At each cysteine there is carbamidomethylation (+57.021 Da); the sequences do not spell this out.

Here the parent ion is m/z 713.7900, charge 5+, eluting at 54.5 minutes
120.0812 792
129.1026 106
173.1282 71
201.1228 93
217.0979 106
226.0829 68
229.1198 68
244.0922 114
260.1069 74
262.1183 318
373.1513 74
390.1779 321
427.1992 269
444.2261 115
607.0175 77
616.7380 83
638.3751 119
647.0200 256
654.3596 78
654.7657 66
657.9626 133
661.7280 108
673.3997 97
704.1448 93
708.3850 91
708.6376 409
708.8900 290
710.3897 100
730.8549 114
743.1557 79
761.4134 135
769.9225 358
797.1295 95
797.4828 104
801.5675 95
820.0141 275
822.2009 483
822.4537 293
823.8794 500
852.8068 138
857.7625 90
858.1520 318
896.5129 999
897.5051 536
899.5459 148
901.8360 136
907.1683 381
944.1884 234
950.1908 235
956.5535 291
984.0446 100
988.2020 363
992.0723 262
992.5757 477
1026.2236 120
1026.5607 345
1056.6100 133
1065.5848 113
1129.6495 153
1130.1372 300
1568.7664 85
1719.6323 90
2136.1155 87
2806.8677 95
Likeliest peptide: FNQVLDQFGEKFQADGTYTLIIRLRHNVIK with an M+1 precursor, probability 85%
Elemental formula: C163H255N45O45
Calculated monoisotopic mass: 3562.9049 Da
Share of listed intensity explained: 33%
Order not fixed by the main ion series: F1-N2, V4-L5, D6-Q7, G9-K11, F12-Q13, D15-T17, Y18-K30
Peak annotations:
ion	m/z
imm F	120.0812
y17++ 13C	992.5757
y23+++	907.1683
y25+++	988.2020
b3	390.1779
y22+++	858.1520
b2	262.1183
y16++	956.5535
y13++	820.0141
y17++	992.0723
y19++	1129.6495
ADG internal	244.0922
y17+++	661.7280
y1-H2O	129.1026
b3-NH3	373.1513

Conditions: The sample analysed here came from Homo sapiens. Digested with trypsin. Fragmentation mode: HCD.